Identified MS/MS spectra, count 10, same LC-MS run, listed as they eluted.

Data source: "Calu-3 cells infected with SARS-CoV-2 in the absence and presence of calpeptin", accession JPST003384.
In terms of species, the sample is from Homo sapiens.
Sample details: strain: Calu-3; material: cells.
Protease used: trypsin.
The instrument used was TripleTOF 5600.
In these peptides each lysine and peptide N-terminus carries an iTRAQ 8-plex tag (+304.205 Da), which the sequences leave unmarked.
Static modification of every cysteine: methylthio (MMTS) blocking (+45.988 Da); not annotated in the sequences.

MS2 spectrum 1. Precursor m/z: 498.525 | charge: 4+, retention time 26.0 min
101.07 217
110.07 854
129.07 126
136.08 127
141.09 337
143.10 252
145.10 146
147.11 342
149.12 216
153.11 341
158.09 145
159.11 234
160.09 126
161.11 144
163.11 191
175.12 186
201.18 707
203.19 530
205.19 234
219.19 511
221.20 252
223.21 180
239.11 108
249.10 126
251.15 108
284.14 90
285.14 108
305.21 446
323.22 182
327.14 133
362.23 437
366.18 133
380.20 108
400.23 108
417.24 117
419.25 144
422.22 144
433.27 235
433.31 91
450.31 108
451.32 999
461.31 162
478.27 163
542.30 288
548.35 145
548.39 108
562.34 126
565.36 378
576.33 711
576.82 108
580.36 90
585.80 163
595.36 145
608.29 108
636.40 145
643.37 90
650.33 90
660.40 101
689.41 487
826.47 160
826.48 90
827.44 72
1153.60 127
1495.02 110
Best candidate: GVDLHEQSQQNK
Chance of being right: 99%
Runners-up: n/a
Protein match: Ras-related protein Rab-5B (RAB5B, P61020)
Order taken from the database: none
Ions assigned: immonium Q 101.07 | immonium H 110.07 | cleaved tag 305.21 | b(1)+ 362.23 | a(2)+ 433.31 | y(1)+ 451.32 | b(2)+ 461.31 | b(6)++ 478.27 | b(7)++ 542.30 | y(2)+ 565.36 | b(3)+ 576.33 | b(8)++ 585.80 | b(4)+ 689.41 | b(5)+ 826.47

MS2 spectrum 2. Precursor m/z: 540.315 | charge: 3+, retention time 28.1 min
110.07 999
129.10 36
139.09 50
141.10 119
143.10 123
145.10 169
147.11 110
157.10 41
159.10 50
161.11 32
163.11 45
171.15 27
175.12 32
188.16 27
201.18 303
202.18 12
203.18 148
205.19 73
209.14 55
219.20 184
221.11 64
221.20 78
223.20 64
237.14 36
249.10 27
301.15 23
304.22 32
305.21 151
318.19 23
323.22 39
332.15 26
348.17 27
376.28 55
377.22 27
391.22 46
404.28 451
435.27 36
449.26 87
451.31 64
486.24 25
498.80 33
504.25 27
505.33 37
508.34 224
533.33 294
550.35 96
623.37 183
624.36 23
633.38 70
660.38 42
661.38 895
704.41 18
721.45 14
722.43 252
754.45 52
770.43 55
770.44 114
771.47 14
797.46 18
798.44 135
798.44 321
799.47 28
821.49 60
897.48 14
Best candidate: VEQHVVDGK
Chance of being right: 99%
Runners-up: n/a
Protein match: RNA-splicing ligase RtcB homolog (RTCB, Q9Y3I0)
Order taken from the database: none
Ions assigned: immonium H 110.07 | cleaved tag 305.21 | a(1)+ 376.28 | b(4)-NH3++ 391.22 | b(1)+ 404.28 | b(5)++ 449.26 | y(1)+ 451.31 | b(6)++ 498.80 | a(2)+ 505.33 | y(2)+ 508.34 | b(2)+ 533.33 | y(3)+ 623.37 | a(3)+ 633.38 | b(3)+ 661.38 | y(4)-H2O+ 704.41 | y(4)+ 722.43 | a(4)+ 770.44 | b(4)+ 798.44

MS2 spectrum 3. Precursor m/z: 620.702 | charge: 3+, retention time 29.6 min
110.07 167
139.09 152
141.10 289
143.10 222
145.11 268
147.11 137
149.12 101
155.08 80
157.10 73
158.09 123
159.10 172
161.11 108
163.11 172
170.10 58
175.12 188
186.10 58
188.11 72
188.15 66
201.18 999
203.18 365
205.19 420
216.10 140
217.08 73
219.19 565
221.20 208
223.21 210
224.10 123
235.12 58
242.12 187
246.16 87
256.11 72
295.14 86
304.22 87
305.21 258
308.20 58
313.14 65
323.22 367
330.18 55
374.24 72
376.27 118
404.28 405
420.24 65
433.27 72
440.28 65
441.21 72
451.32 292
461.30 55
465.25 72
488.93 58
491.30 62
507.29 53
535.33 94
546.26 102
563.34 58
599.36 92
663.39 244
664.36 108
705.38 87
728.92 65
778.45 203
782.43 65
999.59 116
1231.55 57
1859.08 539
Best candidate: VMETKPDK
Chance of being right: 90%
Runners-up: n/a
Protein match: Ubiquitin recognition factor in ER-associated degradation protein 1 (UFD1, Q92890)
Order taken from the database: T4-K5, P6-D7
Ions assigned: b(1)+ 404.28 | y(1)+ 451.32 | b(2)+ 535.33 | b(5)++ 599.36 | y(3)+ 663.39 | b(3)+ 664.36 | y(7)++ 728.92

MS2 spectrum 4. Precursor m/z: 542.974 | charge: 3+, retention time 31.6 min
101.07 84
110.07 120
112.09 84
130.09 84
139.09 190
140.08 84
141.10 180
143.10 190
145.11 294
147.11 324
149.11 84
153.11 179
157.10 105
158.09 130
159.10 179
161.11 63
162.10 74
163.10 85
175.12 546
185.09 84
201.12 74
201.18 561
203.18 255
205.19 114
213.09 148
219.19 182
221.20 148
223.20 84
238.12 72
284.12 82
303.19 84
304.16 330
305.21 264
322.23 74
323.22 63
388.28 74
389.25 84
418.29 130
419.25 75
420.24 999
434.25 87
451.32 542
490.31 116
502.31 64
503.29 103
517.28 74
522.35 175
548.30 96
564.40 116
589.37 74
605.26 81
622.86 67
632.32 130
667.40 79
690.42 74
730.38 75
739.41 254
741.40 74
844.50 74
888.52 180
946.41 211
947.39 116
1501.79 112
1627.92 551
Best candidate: YRDPTTVTTLR
Chance of being right: 90%
Runners-up: n/a
Protein match: Serine/threonine-protein phosphatase 2A 55 kDa regulatory subunit B alpha isoform (PPP2R2A, P63151)
Order taken from the database: Y1-D3, P4-T5, T8-L10
Ions assigned: immonium R-NH3 112.09 | y(1)-NH3+ 158.09 | y(1)+ 175.12 | y(4)+ 490.31 | y(5)+ 589.37 | y(6)+ 690.42 | b(3)+ 739.41 | y(8)+ 888.52

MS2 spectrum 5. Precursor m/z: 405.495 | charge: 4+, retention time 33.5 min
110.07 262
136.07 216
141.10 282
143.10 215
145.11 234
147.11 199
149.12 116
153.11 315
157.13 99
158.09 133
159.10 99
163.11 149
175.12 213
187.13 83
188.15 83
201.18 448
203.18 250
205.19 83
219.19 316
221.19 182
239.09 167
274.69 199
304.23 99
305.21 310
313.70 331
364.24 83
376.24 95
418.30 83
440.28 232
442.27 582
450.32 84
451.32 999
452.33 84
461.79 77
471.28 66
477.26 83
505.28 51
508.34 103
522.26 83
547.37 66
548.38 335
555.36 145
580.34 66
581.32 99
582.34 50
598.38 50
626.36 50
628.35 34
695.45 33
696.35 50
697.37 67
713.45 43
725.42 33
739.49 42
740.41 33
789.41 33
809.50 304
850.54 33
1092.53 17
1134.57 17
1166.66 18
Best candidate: HIALSNMPK
Chance of being right: 95%
Runners-up: n/a
Protein match: Endoplasmic reticulum aminopeptidase 2 (ERAP2, Q6P179)
Order taken from the database: L4-M7
Ions assigned: immonium H 110.07 | y(2)++ 274.69 | cleaved tag 305.21 | b(3)++ 313.70 | b(1)+ 442.27 | y(1)+ 451.32 | y(2)+ 548.38 | b(2)+ 555.36 | y(8)-H2O++ 580.34

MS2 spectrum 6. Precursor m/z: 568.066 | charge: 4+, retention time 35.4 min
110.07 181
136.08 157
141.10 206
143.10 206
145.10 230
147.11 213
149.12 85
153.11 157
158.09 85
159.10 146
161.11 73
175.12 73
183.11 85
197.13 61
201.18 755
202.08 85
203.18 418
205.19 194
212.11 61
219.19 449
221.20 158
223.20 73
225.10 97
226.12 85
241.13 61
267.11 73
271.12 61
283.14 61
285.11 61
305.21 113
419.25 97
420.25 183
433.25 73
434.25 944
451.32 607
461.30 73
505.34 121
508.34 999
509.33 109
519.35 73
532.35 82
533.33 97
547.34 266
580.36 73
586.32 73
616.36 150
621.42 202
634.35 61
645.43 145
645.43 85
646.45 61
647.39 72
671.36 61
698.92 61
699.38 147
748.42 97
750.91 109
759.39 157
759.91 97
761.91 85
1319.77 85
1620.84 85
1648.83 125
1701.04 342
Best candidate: EISNSDGTRPVGMLGK
Chance of being right: 99%
Runners-up: n/a
Protein match: Pre-mRNA-splicing factor RBM22 (RBM22, Q9NW64)
Order taken from the database: S3-N4, S5-D6, G7-G12
Ions assigned: b(1)+ 434.25 | y(1)+ 451.32 | y(2)+ 508.34 | a(2)+ 519.35 | b(2)+ 547.34 | b(3)-H2O+ 616.36 | y(3)+ 621.42 | b(4)+ 748.42 | b(12)++ 759.39 | y(10)+ 1319.77 | b(13)+ 1648.83

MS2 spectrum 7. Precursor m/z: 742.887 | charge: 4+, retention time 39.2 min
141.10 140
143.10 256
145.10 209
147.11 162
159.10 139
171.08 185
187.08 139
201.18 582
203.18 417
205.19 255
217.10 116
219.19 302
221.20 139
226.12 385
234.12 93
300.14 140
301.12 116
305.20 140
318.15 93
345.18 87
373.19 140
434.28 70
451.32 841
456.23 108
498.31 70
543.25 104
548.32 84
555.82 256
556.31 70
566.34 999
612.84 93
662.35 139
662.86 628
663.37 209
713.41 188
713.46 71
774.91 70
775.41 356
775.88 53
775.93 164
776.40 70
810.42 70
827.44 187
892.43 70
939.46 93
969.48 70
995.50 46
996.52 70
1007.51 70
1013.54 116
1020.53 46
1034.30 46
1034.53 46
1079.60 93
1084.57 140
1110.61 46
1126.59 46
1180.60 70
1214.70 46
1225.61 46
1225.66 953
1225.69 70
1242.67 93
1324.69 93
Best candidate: EKEDDVPQFTSAGENFDK
Chance of being right: 99%
Runners-up: n/a
Protein match: Cytosol aminopeptidase (LAP3, P28838)
Order taken from the database: E1-E3, P7-Q8, F9-S11, G13-E14
Ions assigned: internal-PQ 226.12 | internal-GEN 301.12 | internal-PQF 373.19 | y(1)+ 451.32 | b(3)++ 498.31 | b(4)++ 555.82 | y(2)+ 566.34 | b(6)++ 662.86 | y(3)+ 713.41 | b(8)++ 775.41 | y(4)-NH3+ 810.42 | y(4)+ 827.44 | y(5)-NH3+ 939.46 | y(6)-H2O+ 995.50 | y(6)+ 1013.54 | y(7)+ 1084.57 | b(4)+ 1110.61 | b(5)+ 1225.66

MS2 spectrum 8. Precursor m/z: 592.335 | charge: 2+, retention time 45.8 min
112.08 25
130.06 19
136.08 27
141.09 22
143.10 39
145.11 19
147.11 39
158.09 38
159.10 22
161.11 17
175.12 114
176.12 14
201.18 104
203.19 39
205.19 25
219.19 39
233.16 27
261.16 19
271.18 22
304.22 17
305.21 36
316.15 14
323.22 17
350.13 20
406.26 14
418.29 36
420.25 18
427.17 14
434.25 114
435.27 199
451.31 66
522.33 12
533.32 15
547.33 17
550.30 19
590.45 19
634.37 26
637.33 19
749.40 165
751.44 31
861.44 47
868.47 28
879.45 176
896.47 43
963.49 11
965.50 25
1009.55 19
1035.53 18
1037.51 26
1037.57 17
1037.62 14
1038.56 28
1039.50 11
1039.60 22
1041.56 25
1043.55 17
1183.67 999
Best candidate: ELSDFLR
Chance of being right: 98%
Runners-up: n/a
Order taken from the database: none
Ions assigned: y(1)-NH3+ 158.09 | y(1)+ 175.12 | y(2)-NH3+ 271.18 | cleaved tag 305.21 | internal-SDF 350.13 | a(1)+ 406.26 | b(1)+ 434.25 | y(3)+ 435.27 | b(2)+ 547.33 | y(4)+ 550.30 | b(3)+ 634.37 | y(5)+ 637.33 | b(4)+ 749.40 | a(5)+ 868.47 | b(5)+ 896.47 | b(6)+ 1009.55 | precursor+ 1183.67

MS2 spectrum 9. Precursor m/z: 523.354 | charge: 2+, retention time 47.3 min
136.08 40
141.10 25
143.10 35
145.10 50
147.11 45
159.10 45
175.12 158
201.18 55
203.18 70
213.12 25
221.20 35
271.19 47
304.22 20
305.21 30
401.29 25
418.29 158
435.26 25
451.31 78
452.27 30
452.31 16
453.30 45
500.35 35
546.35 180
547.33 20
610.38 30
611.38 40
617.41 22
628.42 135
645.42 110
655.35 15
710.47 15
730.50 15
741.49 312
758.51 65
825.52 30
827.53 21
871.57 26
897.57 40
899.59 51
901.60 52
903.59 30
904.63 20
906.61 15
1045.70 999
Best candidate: LGAVILR
Chance of being right: 90%
Runners-up: n/a
Protein match: Polycystin-1 (PKD1, P98161)
Order taken from the database: G2-A3
Ions assigned: y(1)+ 175.12 | y(3)+ 401.29 | b(1)+ 418.29 | y(4)+ 500.35 | b(3)+ 546.35 | y(6)-NH3+ 611.38 | y(6)+ 628.42 | b(4)+ 645.42 | b(5)+ 758.51 | precursor+ 1045.70

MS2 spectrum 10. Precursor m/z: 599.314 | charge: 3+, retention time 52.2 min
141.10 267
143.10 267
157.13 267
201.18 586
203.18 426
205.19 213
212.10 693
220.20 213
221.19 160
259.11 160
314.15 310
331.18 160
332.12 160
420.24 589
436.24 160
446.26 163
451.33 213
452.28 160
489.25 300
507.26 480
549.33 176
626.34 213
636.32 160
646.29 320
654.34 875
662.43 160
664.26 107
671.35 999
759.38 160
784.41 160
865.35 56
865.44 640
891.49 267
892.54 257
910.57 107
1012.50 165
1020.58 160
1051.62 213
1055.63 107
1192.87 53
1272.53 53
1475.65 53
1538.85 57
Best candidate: DSFPNFLACK
Chance of being right: 99%
Runners-up: n/a
Protein match: NADH dehydrogenase [ubiquinone] 1 beta subcomplex subunit 7 (NDUFB7, P17568)
Order taken from the database: P4-N5, A8-C9
Ions assigned: internal-PN 212.10 | b(1)+ 420.24 | y(1)+ 451.33 | b(2)-H2O+ 489.25 | b(2)+ 507.26 | a(3)+ 626.34 | b(3)-H2O+ 636.32 | b(3)+ 654.34 | y(3)+ 671.35 | b(5)+ 865.44 | b(6)+ 1012.50